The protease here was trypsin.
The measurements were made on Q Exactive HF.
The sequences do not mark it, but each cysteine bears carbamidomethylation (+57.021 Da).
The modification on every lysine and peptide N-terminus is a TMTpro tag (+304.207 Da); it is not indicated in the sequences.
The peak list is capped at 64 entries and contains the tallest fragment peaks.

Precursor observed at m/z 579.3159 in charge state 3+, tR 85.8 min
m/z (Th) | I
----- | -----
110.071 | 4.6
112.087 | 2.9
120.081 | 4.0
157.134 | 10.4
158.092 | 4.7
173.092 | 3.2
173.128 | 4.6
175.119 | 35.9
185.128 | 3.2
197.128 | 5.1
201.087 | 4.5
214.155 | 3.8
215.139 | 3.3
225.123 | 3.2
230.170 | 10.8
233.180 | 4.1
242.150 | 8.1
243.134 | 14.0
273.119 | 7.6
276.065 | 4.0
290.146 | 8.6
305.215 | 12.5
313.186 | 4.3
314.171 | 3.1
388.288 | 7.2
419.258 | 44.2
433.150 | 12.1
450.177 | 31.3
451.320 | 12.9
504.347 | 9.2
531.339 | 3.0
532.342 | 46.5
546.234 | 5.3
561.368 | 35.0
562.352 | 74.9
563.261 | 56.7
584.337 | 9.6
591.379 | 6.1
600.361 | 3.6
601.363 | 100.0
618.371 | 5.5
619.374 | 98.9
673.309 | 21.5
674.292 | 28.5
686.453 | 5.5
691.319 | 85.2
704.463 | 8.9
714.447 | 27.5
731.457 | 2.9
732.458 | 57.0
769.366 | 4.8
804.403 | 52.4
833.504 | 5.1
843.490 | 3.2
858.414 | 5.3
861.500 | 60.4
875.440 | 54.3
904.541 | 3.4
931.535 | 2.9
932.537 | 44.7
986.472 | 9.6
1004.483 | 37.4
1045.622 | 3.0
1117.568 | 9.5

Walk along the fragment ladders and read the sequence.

The precursor at m/z 579.3159, charge 3+, has a neutral mass of 1734.926 Da.

y-ion series, C-terminus onward, starting at 19.018 (water plus a proton):
y1 175.119: +156.101 = R
y2 290.146: +115.027 = D
y3 450.177: +160.031 = C(+57.02)
y4 563.261: +113.084 = L/I
y5 691.319: +128.058 = Q
y6 804.403: +113.084 = L/I
y7 875.440: +71.037 = A
y8 1004.483: +129.043 = E
y9 1117.568: +113.085 = L/I
MH+ minus the last y ion: 618.37 = an unassigned stretch

Reading the b ions from the N-terminus, with a proton (1.007) as the start:
b1 419.258: +418.251 = N with the terminal +304.21
b2 532.342: +113.084 = L/I
b3 619.374: +87.032 = S
b4 732.458: +113.084 = L/I
b5 861.500: +129.042 = E
b6 932.537: +71.037 = A
b7 1045.622: +113.085 = L/I

Result: NLSLEAIQLCDR, 1734.926 Da (calculated). The ladders do not distinguish L from I.

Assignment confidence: firm
Peak identities: b3-H2O (601.363); b3 (619.374); y5 (691.319); b5 (861.500); b4 (732.458); y4 (563.261); y7 (875.440); y6 (804.403); b2 (532.342); b6 (932.537); b1 (419.258); y8 (1004.483); y1 (175.119); y3 (450.177); y5-NH3 (674.292); b4-H2O (714.447); y5-H2O (673.309); int(LE) (243.134); whole tag (305.215); y3-NH3 (433.150); int(AI-CO) (157.134); y8-H2O (986.472); y9 (1117.568); a2 (504.347); a4 (704.463); y2 (290.146); int(IQ) (242.150); y2-NH3 (273.119); a3 (591.379); y4-NH3 (546.234); y7-NH3 (858.414); a5 (833.504); y1-NH3 (158.092); int(EA) (201.087); int(AIQ) (313.186); int(CD) (276.065); int(IQ-CO) (214.155); a6 (904.541); int(LE-CO) (215.139); int(AI) (185.128); int(LE-H2O) (225.123); int(EA-CO) (173.092); b5-H2O (843.490); int(LEA) (314.171); b7 (1045.622); Imm-R-NH3 (112.087)